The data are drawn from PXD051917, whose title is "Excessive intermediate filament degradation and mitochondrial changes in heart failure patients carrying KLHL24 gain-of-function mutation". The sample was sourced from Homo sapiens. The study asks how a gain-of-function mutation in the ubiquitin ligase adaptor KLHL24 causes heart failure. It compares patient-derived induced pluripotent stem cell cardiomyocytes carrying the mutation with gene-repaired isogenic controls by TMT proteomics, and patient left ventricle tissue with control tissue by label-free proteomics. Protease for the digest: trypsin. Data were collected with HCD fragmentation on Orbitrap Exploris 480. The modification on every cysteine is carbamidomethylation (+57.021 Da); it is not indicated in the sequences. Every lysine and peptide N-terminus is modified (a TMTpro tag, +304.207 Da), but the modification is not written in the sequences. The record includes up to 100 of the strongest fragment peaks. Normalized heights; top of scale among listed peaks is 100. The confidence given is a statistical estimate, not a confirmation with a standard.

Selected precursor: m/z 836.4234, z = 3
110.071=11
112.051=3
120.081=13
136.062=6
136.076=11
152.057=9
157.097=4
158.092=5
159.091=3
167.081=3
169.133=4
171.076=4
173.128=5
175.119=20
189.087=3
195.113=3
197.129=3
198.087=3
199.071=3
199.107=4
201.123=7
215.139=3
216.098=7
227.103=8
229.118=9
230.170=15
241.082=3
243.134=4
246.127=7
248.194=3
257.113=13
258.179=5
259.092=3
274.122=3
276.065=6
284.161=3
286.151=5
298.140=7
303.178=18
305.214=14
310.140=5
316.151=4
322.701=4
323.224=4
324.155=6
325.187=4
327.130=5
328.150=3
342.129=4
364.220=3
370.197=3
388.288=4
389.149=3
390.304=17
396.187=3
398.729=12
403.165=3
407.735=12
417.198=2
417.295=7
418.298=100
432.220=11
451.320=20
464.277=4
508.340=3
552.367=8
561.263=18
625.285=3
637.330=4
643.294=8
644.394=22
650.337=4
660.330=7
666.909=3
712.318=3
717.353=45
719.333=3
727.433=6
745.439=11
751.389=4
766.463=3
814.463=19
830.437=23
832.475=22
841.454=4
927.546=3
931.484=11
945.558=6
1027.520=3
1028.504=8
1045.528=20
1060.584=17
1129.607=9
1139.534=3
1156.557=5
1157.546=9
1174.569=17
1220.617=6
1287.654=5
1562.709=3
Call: IPETSLDCLENTLGVEEQR (confident)
Modified residues: only the fixed ones; Intensity explained: 70%; Backbone bonds with an ion: 17 of 18; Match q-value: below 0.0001; Neutral mass: 2506.248 Da
Explained peaks:
157.097,internal GV
158.092,y1-NH3
171.076,internal TS-H2O
173.128,internal SL-CO
175.119,y1
189.087,internal TS
197.129,internal TL-H2O
198.087,internal NT-H2O
199.107,internal PE-CO
201.123,internal SL
215.139,internal TL
216.098,internal NT
227.103,internal PE
229.118,internal LD
241.082,internal EE-H2O
243.134,internal LE
246.127,internal CL-CO
259.092,internal EE
274.122,internal CL
276.065,internal DC
286.151,y2-NH3
298.140,internal SLD-H2O
303.178,y2
305.214,cleaved tag
310.140,internal PET-H2O
316.151,internal SLD
328.150,internal PET
389.149,internal LDC
390.304,a1
403.165,internal CLE
417.198,internal TSLD
418.298,b1
432.220,y3
561.263,y4
643.294,internal PETSLD
644.394,b3
660.330,y5
717.353,y6
727.433,b4-H2O
745.439,b4
814.463,b5-H2O
830.437,y7
832.475,b5
927.546,b6-H2O
931.484,y8
945.558,b6
1027.520,y9-H2O
1028.504,y9-NH3
1045.528,y9
1060.584,b7
1156.557,y10-H2O
1157.546,y10-NH3
1174.569,y10
1220.617,b8
1287.654,y11
1562.709,y13